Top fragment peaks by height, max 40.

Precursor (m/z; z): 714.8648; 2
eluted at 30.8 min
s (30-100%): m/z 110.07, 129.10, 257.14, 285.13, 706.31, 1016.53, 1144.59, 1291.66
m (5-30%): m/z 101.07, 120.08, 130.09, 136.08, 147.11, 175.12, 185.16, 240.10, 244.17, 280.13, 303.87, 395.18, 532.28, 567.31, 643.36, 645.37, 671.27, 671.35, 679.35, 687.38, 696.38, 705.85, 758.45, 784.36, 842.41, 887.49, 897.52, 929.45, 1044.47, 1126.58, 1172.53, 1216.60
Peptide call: HFQEELLSQAAR
Probability: 0.99
Modified residues: none; Formula: C62H97N19O20; Calculated monoisotopic mass: 1427.7157 Da; Share of listed intensity explained: 63%; Backbone bonds with an ion: 8 of 11; Measured neutral mass: 1427.715 Da; Stretches of unproven order: S8-A11
Assignments: Imm-Q = 101.07; Imm-H = 110.07; Imm-F = 120.08; y1 = 175.12; a2 = 257.14; b2 = 285.13; b3-18 = 395.18; y5 = 532.28; y6 = 645.37; b5 = 671.27; y7 = 758.45; b6 = 784.36; y8 = 887.49; y9 = 1016.53; y10-18 = 1126.58; y10 = 1144.59; y11 = 1291.66

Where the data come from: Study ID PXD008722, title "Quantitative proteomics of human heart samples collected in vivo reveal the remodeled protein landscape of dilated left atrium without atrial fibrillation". The sample under study is from Homo sapiens. Digestion enzyme: trypsin. Spectra were recorded on Q Exactive using HCD fragmentation.